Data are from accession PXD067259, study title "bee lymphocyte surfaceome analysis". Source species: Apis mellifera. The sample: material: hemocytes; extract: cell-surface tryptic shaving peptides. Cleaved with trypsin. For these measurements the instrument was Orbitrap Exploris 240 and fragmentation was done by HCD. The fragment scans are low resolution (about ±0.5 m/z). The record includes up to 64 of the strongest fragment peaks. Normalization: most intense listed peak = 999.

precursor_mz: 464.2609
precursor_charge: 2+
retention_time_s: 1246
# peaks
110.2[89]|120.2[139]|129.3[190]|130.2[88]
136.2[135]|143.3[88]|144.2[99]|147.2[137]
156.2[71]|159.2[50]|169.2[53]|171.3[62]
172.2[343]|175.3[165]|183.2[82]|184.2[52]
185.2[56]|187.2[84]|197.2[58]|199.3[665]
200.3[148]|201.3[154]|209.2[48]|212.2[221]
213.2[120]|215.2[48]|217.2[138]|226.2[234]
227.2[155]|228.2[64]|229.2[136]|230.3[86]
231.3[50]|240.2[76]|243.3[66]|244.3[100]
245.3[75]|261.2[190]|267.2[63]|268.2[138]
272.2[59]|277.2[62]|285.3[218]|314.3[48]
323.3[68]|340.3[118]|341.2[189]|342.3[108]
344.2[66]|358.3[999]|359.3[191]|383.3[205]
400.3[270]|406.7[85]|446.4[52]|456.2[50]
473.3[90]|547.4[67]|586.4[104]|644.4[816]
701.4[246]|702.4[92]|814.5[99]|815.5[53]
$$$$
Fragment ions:
- 147.2: y1 +K
- 261.2: y2 +N
- 358.3: y3 +P
- 473.3: y4 +D
- 586.4: y5 +L
- 701.4: y6 +D
- 814.5: y7 +L
- 227.2: b2 +LL
- 342.3: b3 +D
- 243.3: y2-H2O
- 340.3: y3-H2O
- 341.2: y3-NH3
- 209.2: b2-H2O
- 199.3: a2
- 314.3: a3
- 359.3: y3 13C
- 702.4: y6 13C
- 815.5: y7 13C
Proposed sequence: LLDLDPNK
Est. probability: 99%
Other candidates: none close
Mods: none; Calculated mass: 926.5073 Da; Precursor mass error: -0.1 ppm; Cleavages seen: 7 of 7; Source protein: acetyl-CoA C-acetyltransferase (LOC726218, A0A7M7MX98); Location: 351-358; Organism: Apis mellifera; Observed mass: 926.507 Da; Residues the ladder does not order: none